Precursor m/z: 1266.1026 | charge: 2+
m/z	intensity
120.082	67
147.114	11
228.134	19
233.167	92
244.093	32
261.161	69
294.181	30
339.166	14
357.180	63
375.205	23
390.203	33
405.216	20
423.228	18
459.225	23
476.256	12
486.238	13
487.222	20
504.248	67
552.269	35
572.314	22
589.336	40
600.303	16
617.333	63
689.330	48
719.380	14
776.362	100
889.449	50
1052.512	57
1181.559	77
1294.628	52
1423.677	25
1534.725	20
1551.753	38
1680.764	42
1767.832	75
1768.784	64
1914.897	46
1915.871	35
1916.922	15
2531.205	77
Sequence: FLENLFSEQEIEYLSHEEFK, 99%
Mods: none
Calculated mass: 2530.1904 Da
Explained intensity: 89%
From protein: D-ribose pyranase (rbsD, P36946)
Protein's organism: Bacillus subtilis
Observed mass: 2530.191 Da
Order not shown by the fragments: F1-L2
What each peak is:
120.082	67	imm(F)
147.114	11	y1
228.134	19	internal NL
233.167	92	a2
244.093	32	internal EN
261.161	69	b2
294.181	30	y2
339.166	14	internal LEN-H2O
357.180	63	internal LEN
375.205	23	internal NLF
390.203	33	b3
405.216	20	y3-H2O
423.228	18	y3
459.225	23	?
476.256	12	a4
486.238	13	b4-H2O
487.222	20	b4-NH3
504.248	67	b4
552.269	35	y4
572.314	22	?
589.336	40	a5
600.303	16	b5-NH3
617.333	63	b5
689.330	48	y5
719.380	14	?
776.362	100	y6
889.449	50	y7
1052.512	57	y8
1181.559	77	y9
1294.628	52	y10
1423.677	25	y11
1534.725	20	y12-NH3
1551.753	38	y12
1680.764	42	y13
1767.832	75	y14
1768.784	64	?
1914.897	46	y15
1915.871	35	?
1916.922	15	?
2531.205	77	precursor

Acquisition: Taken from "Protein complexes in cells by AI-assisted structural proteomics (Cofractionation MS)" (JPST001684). The sample under study is from Bacillus subtilis subsp. subtilis str. 168. Cleavage enzyme: trypsin. Acquisition instrument: Q Exactive.